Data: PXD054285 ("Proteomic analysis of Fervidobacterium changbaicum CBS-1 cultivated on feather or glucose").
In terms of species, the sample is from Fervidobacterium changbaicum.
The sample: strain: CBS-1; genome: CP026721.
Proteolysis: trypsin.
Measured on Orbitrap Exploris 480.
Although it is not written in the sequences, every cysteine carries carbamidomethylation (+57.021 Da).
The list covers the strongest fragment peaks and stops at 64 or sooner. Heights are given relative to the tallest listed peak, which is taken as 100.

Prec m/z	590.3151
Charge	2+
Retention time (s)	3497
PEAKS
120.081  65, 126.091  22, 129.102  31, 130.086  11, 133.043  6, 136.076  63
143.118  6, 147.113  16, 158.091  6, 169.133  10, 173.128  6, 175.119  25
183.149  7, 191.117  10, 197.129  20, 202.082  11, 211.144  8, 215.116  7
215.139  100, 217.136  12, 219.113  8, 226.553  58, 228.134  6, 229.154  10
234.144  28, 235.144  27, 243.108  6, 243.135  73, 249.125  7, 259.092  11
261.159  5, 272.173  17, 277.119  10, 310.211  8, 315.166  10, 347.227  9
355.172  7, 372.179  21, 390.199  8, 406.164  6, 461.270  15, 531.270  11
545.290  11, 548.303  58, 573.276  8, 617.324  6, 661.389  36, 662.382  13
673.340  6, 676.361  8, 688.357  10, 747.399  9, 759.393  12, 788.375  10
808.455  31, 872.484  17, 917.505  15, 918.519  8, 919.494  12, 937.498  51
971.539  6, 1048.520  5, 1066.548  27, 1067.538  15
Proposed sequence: IEEFISNISK - secure
PTMs: none
Chemical formula: C53H86N12O18
Calculated mass: 1178.6183 Da
Intensity explained: 57%
Backbone bonds with an ion: 9 of 9
Precursor neutral mass: 1178.616 Da
Fragment annotation: 215.139 (a2), 243.135 (b2), 120.081 (Imm-F), 548.303 (y5), 937.498 (y8), 661.389 (y6), 129.102 (y1-H2O), 808.455 (y7), 234.144 (y2), 1066.548 (y9), 372.179 (b3), 147.113 (y1), 461.270 (y4), 919.494 (y8-H2O), 531.270 (y5-NH3), 202.082 (internal SN), 130.086 (y1-NH3), 259.092 (internal EE), 315.166 (internal ISN), 277.119 (internal EF), 347.227 (y3), 249.125 (internal EF-CO), 406.164 (internal EEF), 228.134 (internal NI), 261.159 (internal FI), 1048.520 (y9-H2O)